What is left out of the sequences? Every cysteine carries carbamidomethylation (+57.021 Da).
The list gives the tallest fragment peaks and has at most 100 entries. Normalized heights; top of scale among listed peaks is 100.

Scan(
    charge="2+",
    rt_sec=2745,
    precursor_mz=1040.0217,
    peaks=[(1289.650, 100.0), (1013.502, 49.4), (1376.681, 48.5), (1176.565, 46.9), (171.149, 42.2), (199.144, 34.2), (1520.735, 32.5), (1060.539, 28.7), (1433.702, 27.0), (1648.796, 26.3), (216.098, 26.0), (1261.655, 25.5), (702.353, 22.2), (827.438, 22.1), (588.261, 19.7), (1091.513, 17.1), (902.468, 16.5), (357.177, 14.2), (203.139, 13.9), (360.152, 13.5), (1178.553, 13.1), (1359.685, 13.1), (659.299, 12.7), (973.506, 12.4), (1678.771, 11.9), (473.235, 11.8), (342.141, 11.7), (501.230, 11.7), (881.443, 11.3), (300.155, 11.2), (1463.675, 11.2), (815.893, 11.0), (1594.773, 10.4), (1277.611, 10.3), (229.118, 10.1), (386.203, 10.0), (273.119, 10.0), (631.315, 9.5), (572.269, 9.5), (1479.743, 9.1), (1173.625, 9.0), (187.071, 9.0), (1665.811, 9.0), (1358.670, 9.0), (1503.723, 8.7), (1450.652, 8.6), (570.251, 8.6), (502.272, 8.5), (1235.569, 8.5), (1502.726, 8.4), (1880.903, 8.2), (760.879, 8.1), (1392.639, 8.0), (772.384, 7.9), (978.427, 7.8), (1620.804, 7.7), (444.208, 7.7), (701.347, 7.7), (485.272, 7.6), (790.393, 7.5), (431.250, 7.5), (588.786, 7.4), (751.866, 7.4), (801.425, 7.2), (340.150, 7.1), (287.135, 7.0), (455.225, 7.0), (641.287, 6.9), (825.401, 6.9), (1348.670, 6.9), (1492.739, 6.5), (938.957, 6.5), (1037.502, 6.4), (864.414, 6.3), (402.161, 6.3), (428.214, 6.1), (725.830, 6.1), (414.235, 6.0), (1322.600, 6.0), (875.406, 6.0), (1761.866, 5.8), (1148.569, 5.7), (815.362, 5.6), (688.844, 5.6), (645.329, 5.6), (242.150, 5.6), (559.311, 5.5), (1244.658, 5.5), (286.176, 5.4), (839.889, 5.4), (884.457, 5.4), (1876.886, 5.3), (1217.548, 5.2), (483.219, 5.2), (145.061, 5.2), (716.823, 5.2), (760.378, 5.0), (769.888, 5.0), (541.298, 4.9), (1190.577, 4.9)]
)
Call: VVSQADARGEYLSGSQLDAL (secure)
Modified residues: none
Monoisotopic mass: 2078.0280 Da
Mass error: +0.4 ppm
Cleavages seen: 16 of 19
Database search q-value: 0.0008
Source protein: C-phycocyanin beta subunit (cpcB, Q54714)
Protein positions: 8-27
Species: Synechocystis sp.
Termini: one end was not made by the enzyme
Assigned peaks:
- internal SG, 145.061
- a2, 171.149
- internal AD, 187.071
- b2, 199.144
- y2, 203.139
- internal SQ, 216.098
- internal LD, 229.118
- internal QL, 242.150
- internal GSQ, 273.119
- b3, 286.176
- internal SQA, 287.135
- y3-H2O, 300.155
- internal QLD, 357.177
- internal SGSQ, 360.152
- internal VSQA, 386.203
- internal SQAD, 402.161
- b4, 414.235
- internal QLDA, 428.214
- y4, 431.250
- internal SQLD, 444.208
- b5, 485.272
- y5-H2O, 541.298
- y5, 559.311
- b11^2+, 588.786
- b12^2+, 645.329
- b13^2+, 688.844
- b15-H2O^2+, 751.866
- b15^2+, 760.879
- y8-H2O, 772.384
- y8, 790.393
- b16-H2O^2+, 815.893
- b8, 827.438
- b17^2+, 881.443
- b9, 884.457
- b18^2+, 938.957
- b10, 1013.502
- a11, 1148.569
- b11, 1176.565
- y11-NH3, 1178.553
- y12-NH3, 1235.569
- a12, 1261.655
- b12, 1289.650
- b13-H2O, 1358.670
- b13-H2O isotope, 1359.685
- b13, 1376.681
- b14, 1433.702
- y14, 1479.743
- a15, 1492.739
- b15-H2O, 1502.726
- b15-H2O isotope, 1503.723
- b15, 1520.735
- y15, 1594.773
- a16, 1620.804
- b16, 1648.796
- y16, 1665.811
- b17, 1761.866
- y18, 1880.903

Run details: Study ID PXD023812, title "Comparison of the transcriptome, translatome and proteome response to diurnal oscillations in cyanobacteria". Species sampled: Synechocystis sp. PCC 6803 substr. GT-I. The proteins underwent trypsin digestion. Recorded with HCD fragmentation (instrument: Q Exactive HF).